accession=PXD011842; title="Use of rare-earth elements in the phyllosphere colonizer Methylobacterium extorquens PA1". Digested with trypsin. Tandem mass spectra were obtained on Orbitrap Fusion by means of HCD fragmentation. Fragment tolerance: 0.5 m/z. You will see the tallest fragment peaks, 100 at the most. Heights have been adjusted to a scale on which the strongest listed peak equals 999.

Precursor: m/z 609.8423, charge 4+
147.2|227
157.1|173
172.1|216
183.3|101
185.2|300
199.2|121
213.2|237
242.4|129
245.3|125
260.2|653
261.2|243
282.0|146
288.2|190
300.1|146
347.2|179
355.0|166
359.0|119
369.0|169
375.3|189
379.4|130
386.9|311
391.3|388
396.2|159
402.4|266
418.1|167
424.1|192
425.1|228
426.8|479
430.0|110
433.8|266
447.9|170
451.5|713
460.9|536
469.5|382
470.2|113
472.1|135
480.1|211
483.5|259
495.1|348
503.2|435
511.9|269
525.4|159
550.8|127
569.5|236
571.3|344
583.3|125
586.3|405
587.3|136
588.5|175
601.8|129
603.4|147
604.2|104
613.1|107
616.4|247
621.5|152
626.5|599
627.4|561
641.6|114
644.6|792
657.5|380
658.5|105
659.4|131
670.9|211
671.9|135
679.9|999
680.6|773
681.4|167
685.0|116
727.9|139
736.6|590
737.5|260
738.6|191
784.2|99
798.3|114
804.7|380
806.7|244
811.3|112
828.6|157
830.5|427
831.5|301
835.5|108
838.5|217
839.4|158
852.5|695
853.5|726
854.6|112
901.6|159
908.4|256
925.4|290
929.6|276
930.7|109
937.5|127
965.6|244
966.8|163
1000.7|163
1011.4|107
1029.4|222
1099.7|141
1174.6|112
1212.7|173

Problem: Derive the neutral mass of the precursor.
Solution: Using (m/z − 1.00728) × 4, the mass is 2435.340 Da.

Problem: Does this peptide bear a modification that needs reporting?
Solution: No, there is none to report.

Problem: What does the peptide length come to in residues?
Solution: It contains 24 residues.

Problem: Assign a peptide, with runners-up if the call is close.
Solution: APVRDAAGNILADGDAVTLIKDLK - near certain

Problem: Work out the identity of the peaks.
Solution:
679.9	y13++
644.6	y12++
852.5	b9+
260.2	y2+
736.6	y14++
426.8	b9++
503.2	y4+
830.5	y7+
586.3	y17+++
929.6	y8+
483.5	b10++
616.4	y5+
965.6	b10+
147.2	y1+
375.3	y3+
966.8	b10+ iso1
1000.7	y9+
930.7	y8+ iso1